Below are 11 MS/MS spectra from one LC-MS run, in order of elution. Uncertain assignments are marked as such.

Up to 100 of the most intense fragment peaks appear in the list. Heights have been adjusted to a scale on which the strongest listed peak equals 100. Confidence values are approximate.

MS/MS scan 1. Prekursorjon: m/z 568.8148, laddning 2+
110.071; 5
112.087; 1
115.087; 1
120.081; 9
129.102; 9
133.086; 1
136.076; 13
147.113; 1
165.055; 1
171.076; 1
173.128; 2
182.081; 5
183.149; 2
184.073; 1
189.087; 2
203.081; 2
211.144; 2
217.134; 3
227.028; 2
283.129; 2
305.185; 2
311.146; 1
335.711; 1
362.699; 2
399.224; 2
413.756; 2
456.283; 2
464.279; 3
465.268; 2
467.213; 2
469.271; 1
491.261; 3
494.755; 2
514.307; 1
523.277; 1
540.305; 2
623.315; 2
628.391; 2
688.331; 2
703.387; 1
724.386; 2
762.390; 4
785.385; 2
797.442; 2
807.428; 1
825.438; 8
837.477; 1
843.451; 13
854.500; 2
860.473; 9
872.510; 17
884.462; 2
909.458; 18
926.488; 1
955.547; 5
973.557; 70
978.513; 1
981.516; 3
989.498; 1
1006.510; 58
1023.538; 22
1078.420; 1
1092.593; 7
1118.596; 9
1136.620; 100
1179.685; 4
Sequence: IPFRRPSTY - 0.95
Backbone bonds with an ion: 6 of 8 | Taxon: Homo sapiens | Order not fixed by the main ion series: F3-R4, P6-S7
Peak assignments: 182.08 -> y1; 283.13 -> y2; 467.21 -> y4; 623.32 -> y5; 926.49 -> y7; 1023.54 -> y8; 211.14 -> b2; 335.71 -> b5^2; 854.50 -> b7; 955.55 -> b8; 762.39 -> y6-17; 909.46 -> y7-17; 1006.51 -> y8-17; 837.48 -> b7-17; 469.27 -> b8-18^2; 183.15 -> a2; 1136.62 -> precursor; 112.09 -> immonium R-17; 120.08 -> immonium F; 136.08 -> immonium Y

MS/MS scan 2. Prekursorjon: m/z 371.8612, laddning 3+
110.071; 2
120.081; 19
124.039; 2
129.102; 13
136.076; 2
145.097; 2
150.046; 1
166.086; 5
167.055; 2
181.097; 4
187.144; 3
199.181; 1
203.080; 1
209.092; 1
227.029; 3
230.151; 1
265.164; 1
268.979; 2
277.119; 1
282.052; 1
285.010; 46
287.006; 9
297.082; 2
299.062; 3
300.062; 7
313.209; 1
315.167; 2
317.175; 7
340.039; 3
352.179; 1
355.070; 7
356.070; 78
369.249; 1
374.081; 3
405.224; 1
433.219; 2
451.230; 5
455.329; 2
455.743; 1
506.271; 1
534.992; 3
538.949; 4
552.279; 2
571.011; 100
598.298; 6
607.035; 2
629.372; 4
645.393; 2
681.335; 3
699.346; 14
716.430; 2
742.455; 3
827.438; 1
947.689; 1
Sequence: NATKTFREF - 0.90
Backbone bonds with an ion: 5 of 8 | Taxon: Homo sapiens | Order not fixed by the main ion series: N1-T3, R7-E8
Peak assignments: 166.09 -> y1; 451.23 -> y3; 598.30 -> y4; 699.35 -> y5; 827.44 -> y6; 277.12 -> y2-18; 433.22 -> y3-18; 681.34 -> y5-18; 455.74 -> y7-18^2; 120.08 -> immonium F

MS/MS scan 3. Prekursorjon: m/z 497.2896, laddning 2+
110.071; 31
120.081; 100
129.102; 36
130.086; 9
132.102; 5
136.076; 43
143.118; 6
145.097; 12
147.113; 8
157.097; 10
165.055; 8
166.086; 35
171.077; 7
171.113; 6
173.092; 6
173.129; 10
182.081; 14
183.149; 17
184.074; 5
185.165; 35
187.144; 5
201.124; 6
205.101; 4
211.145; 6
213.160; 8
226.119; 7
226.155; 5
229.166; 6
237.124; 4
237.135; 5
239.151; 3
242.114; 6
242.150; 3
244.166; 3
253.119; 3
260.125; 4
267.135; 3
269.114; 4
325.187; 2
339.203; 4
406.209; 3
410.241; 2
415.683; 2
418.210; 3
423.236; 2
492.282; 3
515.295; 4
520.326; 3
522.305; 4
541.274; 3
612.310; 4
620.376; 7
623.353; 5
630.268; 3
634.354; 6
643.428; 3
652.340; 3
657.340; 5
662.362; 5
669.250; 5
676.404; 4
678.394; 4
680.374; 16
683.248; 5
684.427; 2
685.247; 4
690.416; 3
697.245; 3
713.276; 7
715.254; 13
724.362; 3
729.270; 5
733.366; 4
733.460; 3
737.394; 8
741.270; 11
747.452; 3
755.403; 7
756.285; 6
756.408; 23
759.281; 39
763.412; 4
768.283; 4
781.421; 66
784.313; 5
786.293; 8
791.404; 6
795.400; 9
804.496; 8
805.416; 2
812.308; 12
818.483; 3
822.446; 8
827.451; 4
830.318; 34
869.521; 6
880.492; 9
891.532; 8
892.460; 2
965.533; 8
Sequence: LVTGTVRTF - 0.99
Backbone bonds with an ion: 8 of 8 | Taxon: Homo sapiens | Order not fixed by the main ion series: none
Peak assignments: 166.09 -> y1; 267.14 -> y2; 423.24 -> y3; 522.31 -> y4; 623.35 -> y5; 680.37 -> y6; 781.42 -> y7; 880.49 -> y8; 213.16 -> b2; 406.21 -> y3-17; 662.36 -> y6-18; 763.41 -> y7-18; 185.17 -> a2; 242.11 -> internal TGT-18; 260.13 -> internal TGT; 120.08 -> immonium F

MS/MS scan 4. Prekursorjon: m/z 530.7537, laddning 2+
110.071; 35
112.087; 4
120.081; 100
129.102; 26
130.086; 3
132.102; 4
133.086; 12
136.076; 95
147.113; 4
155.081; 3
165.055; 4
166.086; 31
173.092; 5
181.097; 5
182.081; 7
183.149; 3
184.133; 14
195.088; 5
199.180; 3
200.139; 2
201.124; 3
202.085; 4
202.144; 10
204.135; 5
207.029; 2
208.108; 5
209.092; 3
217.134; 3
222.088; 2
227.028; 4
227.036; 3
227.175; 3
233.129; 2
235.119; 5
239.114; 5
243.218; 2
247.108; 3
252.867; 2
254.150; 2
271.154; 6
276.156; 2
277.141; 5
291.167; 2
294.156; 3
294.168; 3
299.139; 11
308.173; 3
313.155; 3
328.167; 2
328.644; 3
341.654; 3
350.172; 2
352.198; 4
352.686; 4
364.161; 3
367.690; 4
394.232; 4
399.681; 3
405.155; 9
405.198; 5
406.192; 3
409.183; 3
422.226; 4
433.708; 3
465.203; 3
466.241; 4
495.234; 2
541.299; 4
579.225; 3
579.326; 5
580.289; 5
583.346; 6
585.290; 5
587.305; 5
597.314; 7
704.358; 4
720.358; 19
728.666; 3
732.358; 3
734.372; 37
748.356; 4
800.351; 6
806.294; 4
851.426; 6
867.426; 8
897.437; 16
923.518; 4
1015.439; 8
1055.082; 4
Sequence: YYHRGAFF - 0.85
Backbone bonds with an ion: 5 of 7 | Taxon: Homo sapiens | Order not fixed by the main ion series: R4-A6
Peak assignments: 166.09 -> y1; 313.16 -> y2; 597.31 -> y5; 734.37 -> y6; 367.69 -> y6^2; 897.44 -> y7; 748.36 -> b6; 580.29 -> y5-17; 299.14 -> a2; 720.36 -> a6; 294.17 -> internal HR; 422.23 -> internal HRGA; 110.07 -> immonium H; 112.09 -> immonium R-17; 120.08 -> immonium F; 136.08 -> immonium Y

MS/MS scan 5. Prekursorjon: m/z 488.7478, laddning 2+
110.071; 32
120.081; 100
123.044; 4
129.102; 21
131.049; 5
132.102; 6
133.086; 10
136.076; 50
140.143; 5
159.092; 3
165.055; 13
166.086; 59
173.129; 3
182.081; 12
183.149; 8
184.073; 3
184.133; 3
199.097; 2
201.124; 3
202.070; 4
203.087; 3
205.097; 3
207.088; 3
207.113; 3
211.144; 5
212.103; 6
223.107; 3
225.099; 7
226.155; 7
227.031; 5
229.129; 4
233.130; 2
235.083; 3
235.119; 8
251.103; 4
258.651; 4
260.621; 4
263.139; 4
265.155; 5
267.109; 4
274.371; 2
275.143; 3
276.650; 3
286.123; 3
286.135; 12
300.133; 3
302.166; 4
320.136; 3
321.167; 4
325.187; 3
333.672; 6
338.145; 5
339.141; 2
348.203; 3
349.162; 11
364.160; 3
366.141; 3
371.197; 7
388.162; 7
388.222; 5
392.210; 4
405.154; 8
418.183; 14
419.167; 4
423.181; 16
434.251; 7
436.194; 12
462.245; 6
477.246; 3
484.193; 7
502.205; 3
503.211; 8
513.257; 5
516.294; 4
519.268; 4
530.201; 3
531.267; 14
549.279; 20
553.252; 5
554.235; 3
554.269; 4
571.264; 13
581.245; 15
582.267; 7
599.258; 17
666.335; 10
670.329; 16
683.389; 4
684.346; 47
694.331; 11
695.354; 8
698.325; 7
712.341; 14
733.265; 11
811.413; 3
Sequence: LPNHSYVF - 0.80
Peak assignments: 166.09 -> y1; 265.16 -> y2; 211.14 -> b2; 325.19 -> b3; 462.25 -> b4; 549.28 -> b5; 275.14 -> b5^2; 712.34 -> b6; 811.41 -> b7; 531.27 -> b5-18; 694.33 -> b6-18; 183.15 -> a2; 434.25 -> a4; 684.35 -> a6; 339.14 -> internal NHS; 349.16 -> internal PNH; 388.16 -> internal HSY; 436.19 -> internal PNHS; 502.21 -> internal NHSY; 599.26 -> internal PNHSY; 698.33 -> internal PNHSYV; 110.07 -> immonium H; 120.08 -> immonium F; 136.08 -> immonium Y

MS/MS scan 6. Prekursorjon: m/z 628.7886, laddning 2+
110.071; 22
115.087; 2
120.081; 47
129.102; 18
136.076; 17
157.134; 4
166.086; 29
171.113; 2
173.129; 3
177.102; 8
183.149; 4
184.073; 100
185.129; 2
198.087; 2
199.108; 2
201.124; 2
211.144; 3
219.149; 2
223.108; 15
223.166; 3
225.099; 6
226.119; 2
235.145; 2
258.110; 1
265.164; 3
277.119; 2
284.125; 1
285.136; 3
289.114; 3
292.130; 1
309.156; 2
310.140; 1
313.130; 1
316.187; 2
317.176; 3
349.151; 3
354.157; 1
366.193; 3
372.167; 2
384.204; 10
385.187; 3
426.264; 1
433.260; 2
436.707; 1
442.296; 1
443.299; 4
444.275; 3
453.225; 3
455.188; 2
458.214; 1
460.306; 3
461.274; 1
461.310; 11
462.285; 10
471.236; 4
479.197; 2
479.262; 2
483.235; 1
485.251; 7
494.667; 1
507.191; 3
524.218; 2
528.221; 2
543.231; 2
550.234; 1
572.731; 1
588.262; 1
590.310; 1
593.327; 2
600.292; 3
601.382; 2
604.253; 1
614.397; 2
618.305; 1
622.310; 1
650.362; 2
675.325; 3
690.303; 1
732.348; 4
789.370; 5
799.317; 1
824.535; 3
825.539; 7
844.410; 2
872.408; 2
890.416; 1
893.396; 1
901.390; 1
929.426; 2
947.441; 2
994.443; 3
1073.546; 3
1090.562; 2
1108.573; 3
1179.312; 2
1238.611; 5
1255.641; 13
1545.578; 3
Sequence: VFHSFGGGTGSGF - 0.99
Backbone bonds with an ion: 10 of 12 | Order not fixed by the main ion series: V1-H3
Peak assignments: 166.09 -> y1; 223.11 -> y2; 310.14 -> y3; 384.20 -> b3; 471.24 -> b4; 618.31 -> b5; 675.33 -> b6; 732.35 -> b7; 789.37 -> b8; 890.42 -> b9; 947.44 -> b10; 292.13 -> y3-18; 349.15 -> y4-18; 366.19 -> b3-18; 453.23 -> b4-18; 600.29 -> b5-18; 872.41 -> b9-18; 436.71 -> b9-18^2; 929.43 -> b10-18; 219.15 -> a2; 590.31 -> a5; 354.16 -> internal FHS-18; 372.17 -> internal FHS; 110.07 -> immonium H; 120.08 -> immonium F

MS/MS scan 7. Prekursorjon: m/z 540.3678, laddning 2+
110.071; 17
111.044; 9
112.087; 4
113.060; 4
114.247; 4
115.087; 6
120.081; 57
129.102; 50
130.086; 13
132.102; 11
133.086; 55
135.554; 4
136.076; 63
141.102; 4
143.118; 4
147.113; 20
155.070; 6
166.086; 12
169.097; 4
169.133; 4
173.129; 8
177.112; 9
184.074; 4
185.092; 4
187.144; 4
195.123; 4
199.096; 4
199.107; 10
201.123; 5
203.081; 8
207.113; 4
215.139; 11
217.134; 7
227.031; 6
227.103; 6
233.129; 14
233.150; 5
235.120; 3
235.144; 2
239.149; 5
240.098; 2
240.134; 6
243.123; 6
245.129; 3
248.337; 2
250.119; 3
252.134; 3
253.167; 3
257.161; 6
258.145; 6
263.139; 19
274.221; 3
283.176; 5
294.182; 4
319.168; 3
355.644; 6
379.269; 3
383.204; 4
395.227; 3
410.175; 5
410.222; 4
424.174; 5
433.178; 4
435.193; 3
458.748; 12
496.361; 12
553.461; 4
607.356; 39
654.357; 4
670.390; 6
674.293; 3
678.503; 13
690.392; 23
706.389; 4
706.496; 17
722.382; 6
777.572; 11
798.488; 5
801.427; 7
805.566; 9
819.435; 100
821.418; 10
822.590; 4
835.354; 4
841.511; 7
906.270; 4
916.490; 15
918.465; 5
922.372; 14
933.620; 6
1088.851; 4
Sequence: no peptide assigned

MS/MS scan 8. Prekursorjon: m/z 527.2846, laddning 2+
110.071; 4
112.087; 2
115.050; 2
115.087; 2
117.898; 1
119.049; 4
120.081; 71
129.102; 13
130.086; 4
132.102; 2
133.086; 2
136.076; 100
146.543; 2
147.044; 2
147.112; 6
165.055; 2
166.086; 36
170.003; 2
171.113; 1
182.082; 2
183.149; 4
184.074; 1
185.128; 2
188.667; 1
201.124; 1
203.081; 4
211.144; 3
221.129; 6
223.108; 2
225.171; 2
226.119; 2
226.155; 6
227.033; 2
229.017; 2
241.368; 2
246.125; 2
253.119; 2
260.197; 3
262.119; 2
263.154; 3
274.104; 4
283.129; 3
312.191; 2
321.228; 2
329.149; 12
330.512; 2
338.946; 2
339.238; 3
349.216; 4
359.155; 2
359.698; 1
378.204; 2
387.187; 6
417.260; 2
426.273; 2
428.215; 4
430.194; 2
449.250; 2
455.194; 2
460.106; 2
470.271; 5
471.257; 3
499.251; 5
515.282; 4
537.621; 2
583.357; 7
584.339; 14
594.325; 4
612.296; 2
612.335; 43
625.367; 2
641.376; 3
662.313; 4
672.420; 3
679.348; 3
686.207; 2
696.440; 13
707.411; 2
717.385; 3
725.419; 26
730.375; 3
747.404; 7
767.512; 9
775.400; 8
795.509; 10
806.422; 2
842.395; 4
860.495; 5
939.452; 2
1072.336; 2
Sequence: IPKSDALYF - 0.90
Backbone bonds with an ion: 6 of 8 | Taxon: Homo sapiens | Order not fixed by the main ion series: I1-P2, D5-A6
Peak assignments: 166.09 -> y1; 329.15 -> y2; 211.14 -> b2; 339.24 -> b3; 426.27 -> b4; 612.34 -> b6; 725.42 -> b7; 321.23 -> b3-18; 594.33 -> b6-18; 707.41 -> b7-18; 183.15 -> a2; 584.34 -> a6; 185.13 -> internal AL; 226.16 -> internal PK; 274.10 -> internal SDA; 387.19 -> internal SDAL; 428.22 -> internal PKSD; 499.25 -> internal PKSDA; 120.08 -> immonium F; 136.08 -> immonium Y

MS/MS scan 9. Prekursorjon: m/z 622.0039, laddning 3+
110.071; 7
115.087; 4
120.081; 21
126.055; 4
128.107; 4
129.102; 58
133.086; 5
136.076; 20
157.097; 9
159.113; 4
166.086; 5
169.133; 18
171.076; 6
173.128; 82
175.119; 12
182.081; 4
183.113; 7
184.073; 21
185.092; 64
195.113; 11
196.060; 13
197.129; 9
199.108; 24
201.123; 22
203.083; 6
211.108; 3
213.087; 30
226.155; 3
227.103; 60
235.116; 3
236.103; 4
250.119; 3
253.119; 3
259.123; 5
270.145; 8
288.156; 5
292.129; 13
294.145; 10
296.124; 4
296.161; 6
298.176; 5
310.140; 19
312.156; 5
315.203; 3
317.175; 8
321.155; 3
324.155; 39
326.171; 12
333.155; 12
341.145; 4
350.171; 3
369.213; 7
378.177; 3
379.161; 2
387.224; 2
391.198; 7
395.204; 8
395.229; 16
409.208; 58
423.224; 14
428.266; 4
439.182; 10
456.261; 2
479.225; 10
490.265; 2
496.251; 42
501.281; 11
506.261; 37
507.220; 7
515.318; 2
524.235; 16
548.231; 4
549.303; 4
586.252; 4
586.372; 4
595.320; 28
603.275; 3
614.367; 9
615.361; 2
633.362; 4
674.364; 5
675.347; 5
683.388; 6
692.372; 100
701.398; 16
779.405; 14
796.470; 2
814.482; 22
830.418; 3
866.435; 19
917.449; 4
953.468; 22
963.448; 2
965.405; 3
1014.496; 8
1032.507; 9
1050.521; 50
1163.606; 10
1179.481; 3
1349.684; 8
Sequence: SISVKWLPSSSPVTGYR - 0.99
Backbone bonds with an ion: 14 of 16 | Taxon: Homo sapiens | Order not fixed by the main ion series: S1-I2, G15-Y16
Peak assignments: 175.12 -> y1; 395.20 -> y3; 496.25 -> y4; 595.32 -> y5; 692.37 -> y6; 779.41 -> y7; 866.44 -> y8; 953.47 -> y9; 1050.52 -> y10; 1163.61 -> y11; 1349.68 -> y12; 675.35 -> y12^2; 201.12 -> b2; 288.16 -> b3; 387.22 -> b4; 515.32 -> b5; 701.40 -> b6; 814.48 -> b7; 321.16 -> y2-17; 378.18 -> y3-17; 479.23 -> y4-17; 674.36 -> y6-18; 1032.51 -> y10-18; 183.11 -> b2-18; 270.15 -> b3-18; 369.21 -> b4-18; 683.39 -> b6-18; 796.47 -> b7-18; 173.13 -> a2; 157.10 -> internal PS-28; 169.13 -> internal PV-28; 185.09 -> internal PS; 197.13 -> internal PV; 298.18 -> internal LPS; 315.20 -> internal SVK; 428.27 -> internal KWL; 501.28 -> internal SVKW; 136.08 -> immonium Y

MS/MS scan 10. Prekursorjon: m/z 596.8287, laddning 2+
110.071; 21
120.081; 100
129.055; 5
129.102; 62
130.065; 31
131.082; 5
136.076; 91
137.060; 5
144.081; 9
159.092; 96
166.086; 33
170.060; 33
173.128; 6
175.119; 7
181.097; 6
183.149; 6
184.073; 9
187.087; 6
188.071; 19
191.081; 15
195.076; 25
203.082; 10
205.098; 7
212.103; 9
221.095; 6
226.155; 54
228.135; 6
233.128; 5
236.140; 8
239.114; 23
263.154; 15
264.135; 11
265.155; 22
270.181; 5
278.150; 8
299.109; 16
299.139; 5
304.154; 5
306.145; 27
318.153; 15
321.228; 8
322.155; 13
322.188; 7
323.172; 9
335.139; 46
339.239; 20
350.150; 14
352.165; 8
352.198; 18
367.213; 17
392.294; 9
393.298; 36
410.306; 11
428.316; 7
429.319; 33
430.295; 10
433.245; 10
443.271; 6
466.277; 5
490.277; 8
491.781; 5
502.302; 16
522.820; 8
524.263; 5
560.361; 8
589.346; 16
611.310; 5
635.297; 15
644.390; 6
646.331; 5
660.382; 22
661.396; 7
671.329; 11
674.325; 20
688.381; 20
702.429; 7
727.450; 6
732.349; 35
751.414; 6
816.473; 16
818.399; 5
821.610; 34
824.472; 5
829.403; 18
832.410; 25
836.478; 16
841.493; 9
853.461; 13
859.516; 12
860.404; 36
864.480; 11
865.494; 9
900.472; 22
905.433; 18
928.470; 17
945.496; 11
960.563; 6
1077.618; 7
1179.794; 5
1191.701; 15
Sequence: NPKPKIYWF - 0.60
Peak assignments: 166.09 -> y1; 352.17 -> y2; 853.46 -> y6; 212.10 -> b2; 841.49 -> b7; 195.08 -> b2-17; 322.19 -> b3-18; 323.17 -> b3-17; 824.47 -> b7-17; 339.24 -> internal PKI; 502.30 -> internal PKIY; 688.38 -> internal PKIYW; 727.45 -> internal PKPKIY; 120.08 -> immonium F; 136.08 -> immonium Y; 159.09 -> immonium W

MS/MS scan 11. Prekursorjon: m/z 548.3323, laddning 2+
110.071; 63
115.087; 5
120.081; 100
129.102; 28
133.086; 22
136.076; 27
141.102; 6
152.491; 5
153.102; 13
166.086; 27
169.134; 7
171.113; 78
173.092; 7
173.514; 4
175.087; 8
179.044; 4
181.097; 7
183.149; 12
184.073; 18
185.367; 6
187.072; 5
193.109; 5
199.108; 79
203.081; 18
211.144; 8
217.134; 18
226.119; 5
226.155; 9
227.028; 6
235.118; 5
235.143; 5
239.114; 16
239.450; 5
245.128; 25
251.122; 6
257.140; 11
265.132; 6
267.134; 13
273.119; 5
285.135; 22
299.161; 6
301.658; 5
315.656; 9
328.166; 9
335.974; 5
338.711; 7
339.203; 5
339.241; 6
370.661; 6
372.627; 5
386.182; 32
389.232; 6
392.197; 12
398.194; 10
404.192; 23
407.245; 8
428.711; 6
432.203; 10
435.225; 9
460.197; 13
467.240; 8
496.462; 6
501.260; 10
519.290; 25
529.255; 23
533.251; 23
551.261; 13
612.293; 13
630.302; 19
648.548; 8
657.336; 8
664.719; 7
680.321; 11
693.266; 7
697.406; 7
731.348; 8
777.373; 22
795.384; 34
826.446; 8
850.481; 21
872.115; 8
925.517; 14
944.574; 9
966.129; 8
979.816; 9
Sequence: not identified

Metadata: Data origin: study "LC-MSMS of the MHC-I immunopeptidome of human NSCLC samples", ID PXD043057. Taxonomy: Homo sapiens. Conditions of this sample: material: lung tumor tissue; clinical group: non-small cell lung carcinoma; extract: MHC class I immunoprecipitation (W6/32), eluted peptides. Proteolytic digestion was not part of the sample preparation. The experiment used orbitrap as its mass spectrometer.